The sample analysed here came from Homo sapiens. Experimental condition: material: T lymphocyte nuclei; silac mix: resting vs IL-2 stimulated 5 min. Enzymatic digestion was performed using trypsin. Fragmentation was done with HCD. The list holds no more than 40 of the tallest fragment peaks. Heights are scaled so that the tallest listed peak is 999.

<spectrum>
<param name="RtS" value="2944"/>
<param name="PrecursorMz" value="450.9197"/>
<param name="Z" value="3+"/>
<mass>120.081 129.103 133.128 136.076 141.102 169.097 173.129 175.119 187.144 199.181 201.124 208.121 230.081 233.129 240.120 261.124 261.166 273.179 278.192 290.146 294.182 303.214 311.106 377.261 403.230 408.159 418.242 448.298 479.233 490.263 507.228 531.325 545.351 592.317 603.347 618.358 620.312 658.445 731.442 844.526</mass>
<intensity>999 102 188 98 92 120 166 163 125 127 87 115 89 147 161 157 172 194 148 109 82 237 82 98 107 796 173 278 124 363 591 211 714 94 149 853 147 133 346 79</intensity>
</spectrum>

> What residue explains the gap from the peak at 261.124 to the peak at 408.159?
A gap of 147.035 fits methionine (M) with oxidation, residue mass 147.035.

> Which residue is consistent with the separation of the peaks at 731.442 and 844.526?
The gap amounts to 113.084; the matching residue is leucine or isoleucine (L/I) at residue mass 113.084.

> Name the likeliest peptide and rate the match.
PYM[+15.9949]VLLSLDRK
Confidence in the match: 0.99
Other contenders: nothing close

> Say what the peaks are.
y2 (303.214), y3 (418.242), y4 (531.325), y5 (618.358), y6 (731.442), y7 (844.526), b2 (261.124), b3 (408.159), b4 (507.228), b5 (620.312), y1-H2O (129.103), a2 (233.129), a4 (479.233), a5 (592.317), int(LS-CO) (173.129), int(LS) (201.124), int(YM[+15.9949]) (311.106), imm. Y (136.076)

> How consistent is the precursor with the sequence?
Calculation gives m/z 450.9198, hence an error of -0.3 ppm.